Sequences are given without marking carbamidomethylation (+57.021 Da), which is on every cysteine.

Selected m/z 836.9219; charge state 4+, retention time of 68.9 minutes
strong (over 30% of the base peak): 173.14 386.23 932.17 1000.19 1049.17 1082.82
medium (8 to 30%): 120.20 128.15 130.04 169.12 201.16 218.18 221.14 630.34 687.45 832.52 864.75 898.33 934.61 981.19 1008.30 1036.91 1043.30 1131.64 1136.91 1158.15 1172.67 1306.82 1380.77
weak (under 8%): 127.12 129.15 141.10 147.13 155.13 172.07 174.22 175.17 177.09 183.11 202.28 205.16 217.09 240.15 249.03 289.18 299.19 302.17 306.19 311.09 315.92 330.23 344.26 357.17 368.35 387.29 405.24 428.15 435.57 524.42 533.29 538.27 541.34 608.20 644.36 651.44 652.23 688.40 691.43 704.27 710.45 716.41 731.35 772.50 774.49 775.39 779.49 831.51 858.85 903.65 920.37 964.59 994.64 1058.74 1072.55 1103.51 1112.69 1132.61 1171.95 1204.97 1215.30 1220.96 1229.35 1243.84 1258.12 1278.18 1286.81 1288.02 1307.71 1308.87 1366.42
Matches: {"VTFGFTTPSRPAVLRPAGEDDGANGGSGPFPAAK": 0.98}
Modifications: none
Formula: C148H226N42O47
Monoisotopic mass: 3343.6586 Da
Precursor error: -0.0 ppm
Cleavages seen: 16 of 33
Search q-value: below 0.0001
Protein: Beta sliding clamp (dnaN, A0QND6)
Species: Mycolicibacterium smegmatis
Measured neutral mass: 3343.658 Da
Stretches of unproven order: T7-G22, A23-G25
Peak labels: y1 147.13 | y2 218.18 | y3 289.18 | y4 386.23 | y5 533.29 | y6 630.34 | y7 687.45 | y7^2 344.26 | y8 774.49 | y9 831.51 | y28^3 898.33 | y29^3 932.17 | y31^3 1000.19 | y32^3 1049.17 | y33^3 1082.82 | b2 201.16 | b4 405.24 | b22^2 1136.91 | y1-NH3 130.04 | b2-H2O 183.11 | b3-H2O 330.23 | a2 173.14 | b16^2 or y27^3 864.75 | y30^3 or b30-H2O^3 981.19 | immonium F 120.20 | y7+i 688.40 | y8+i 775.39

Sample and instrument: The specimen is from Mycolicibacterium smegmatis. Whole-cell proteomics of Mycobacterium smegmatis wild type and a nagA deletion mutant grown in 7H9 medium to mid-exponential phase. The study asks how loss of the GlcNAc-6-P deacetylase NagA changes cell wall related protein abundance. The sample: material: whole cells; medium: Middlebrook 7H9; time: mid-exponential phase (OD600 0.8); genotype: wild type. Digest: trypsin. Data acquired on Orbitrap Fusion. Fragment tolerance: 0.5 m/z.